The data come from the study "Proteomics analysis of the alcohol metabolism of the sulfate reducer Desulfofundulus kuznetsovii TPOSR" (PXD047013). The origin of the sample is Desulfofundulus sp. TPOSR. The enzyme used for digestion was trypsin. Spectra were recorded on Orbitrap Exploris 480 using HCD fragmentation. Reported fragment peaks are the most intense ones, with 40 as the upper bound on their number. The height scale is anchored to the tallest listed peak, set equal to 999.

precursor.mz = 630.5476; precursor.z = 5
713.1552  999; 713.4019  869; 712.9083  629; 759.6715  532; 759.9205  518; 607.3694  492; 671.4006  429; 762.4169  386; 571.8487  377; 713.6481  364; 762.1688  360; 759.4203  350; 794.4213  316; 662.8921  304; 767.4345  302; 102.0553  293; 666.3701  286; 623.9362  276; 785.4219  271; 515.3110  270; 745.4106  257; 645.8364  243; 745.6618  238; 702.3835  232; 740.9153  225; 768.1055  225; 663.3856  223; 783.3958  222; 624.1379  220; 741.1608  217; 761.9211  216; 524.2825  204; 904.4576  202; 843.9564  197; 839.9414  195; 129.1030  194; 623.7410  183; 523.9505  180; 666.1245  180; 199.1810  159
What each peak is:
ion	m/z
y9++	515.3110
y10++ +L	571.8487
y11++ +A	607.3694
y12++ +Q	671.4006
y20+++	767.4345
b14++	783.3958
b15++ +L	839.9414
b16++ +E	904.4576
y12-NH3++	662.8921
immonium E	102.0553
Suggested sequence: NGEGIQHIAFRVENLEQALEELKAKGVR, very likely
Modifications: none; Elemental formula: C137H226N42O43; Calculated mass: 3147.6789 Da; Precursor mass error: +7.2 ppm; Matched intensity: 24%; Bonds covered: 7 of 27; Protein: Methylmalonyl-CoA epimerase (SAMN02745219_00418, A0A1M6BJE1); Location: 74-101; Precursor neutral mass: 3147.702 Da